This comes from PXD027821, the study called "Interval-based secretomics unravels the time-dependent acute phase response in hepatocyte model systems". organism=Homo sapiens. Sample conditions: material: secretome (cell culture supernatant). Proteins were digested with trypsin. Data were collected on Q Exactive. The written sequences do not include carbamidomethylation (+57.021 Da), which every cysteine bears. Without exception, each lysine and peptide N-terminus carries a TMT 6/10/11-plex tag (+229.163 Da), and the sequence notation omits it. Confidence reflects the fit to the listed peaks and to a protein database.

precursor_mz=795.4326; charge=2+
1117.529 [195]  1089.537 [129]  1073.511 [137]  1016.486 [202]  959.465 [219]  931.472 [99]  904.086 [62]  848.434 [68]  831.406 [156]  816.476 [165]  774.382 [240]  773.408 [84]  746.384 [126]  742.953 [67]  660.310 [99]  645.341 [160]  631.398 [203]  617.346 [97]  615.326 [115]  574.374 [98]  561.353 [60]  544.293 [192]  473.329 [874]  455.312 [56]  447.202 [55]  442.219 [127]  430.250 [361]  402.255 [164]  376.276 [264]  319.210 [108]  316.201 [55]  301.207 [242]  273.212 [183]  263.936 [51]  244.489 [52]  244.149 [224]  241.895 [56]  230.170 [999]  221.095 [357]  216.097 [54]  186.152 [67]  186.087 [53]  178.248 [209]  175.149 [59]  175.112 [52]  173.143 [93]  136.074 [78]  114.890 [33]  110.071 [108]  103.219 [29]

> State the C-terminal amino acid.
That is lysine (K).

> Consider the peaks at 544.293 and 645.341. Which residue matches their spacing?
The gap amounts to 101.048; the matching residue is threonine (T) at residue mass 101.048.

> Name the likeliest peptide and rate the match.
- AENTEGQGTPK	99%

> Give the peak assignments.
internal-GQ 186.087
internal-NT 216.097
cleaved tag 230.170
a_1 273.212
b_1 301.207
y_1 376.276
a_2 402.255
b_2 430.250
y_2 473.329
b_3 544.293
y_3 574.374
a_4 617.346
y_4 631.398
b_4 645.341
a_5 746.384
b_5 774.382
y_6 816.476
b_6 831.406
a_7 931.472
b_7 959.465
b_8 1016.486
a_9 1089.537
b_9 1117.529

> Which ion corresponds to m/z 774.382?
m/z 774.382 is identified as b_5, representing the first 5 residues (AENTE), charge 1+.

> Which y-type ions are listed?
y1, y2, y3, y4 and y6.

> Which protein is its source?
DnaJ homolog subfamily C member 17 (DNAJC17, Q9NVM6), residues 162 to 172.